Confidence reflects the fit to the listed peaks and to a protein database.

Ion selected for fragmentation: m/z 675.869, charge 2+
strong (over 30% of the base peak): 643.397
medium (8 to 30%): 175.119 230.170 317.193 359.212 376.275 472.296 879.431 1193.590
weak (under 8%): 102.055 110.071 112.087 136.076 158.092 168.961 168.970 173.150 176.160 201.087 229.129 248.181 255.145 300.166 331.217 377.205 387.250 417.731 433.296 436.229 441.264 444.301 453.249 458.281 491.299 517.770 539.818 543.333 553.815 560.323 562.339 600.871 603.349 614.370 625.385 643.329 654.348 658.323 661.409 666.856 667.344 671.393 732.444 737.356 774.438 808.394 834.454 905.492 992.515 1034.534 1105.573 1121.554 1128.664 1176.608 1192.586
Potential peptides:
- (tmt)-EIAAGYAEAAR	fairly confident
Modified residues: a TMT 6/10/11-plex tag on the N-terminus
Chemical formula: C56[13C]4H96N15[15N]O19
Matched intensity: 67%
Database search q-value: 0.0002
Observed mass: 1349.723 Da
Residues whose order the peaks leave open: none
Peak identities:
imm E 102.055
imm R-NH3 112.087
imm Y 136.076
y1-NH3 158.092
y1 175.119
y2-NH3 229.129
whole tag 230.170
y3-NH3 300.166
y3 317.193
a1 331.217
b1 359.212
a2 444.301
b2 472.296
b3 543.333
b4 614.370
a5 643.397
precursor-H2O++ 666.856
precursor-NH3++ 667.344
b5 671.393
y7 737.356
y8 808.394
b6 834.454
y9 879.431
b7 905.492
y10 992.515
b8 1034.534
b9 1105.573
b10 1176.608

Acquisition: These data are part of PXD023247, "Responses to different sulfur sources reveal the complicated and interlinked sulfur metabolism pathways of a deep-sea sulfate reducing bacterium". Species sampled: Oceanidesulfovibrio marinus. Conditions of this sample: run type: fraction series; strain: CS1; material: cells. The sample was digested using trypsin. How were the spectra acquired? On Q Exactive Plus, using HCD.